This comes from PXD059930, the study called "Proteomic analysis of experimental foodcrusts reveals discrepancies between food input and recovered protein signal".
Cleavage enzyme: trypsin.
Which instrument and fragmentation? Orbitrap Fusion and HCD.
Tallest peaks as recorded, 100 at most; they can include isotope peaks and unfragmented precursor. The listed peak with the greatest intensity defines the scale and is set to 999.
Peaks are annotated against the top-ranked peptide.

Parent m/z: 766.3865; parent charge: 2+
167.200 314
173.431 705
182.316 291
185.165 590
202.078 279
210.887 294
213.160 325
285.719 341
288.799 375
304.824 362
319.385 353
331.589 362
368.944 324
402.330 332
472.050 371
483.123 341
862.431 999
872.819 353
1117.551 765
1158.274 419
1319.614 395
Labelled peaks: y7 at 862.43, y10 at 1117.55, a2 at 185.17, y12 at 1319.61, b2 at 213.16
Matches:
#1 VLDSPSAPENFEVK, tentative, 60%
Measured neutral mass: 1530.758 Da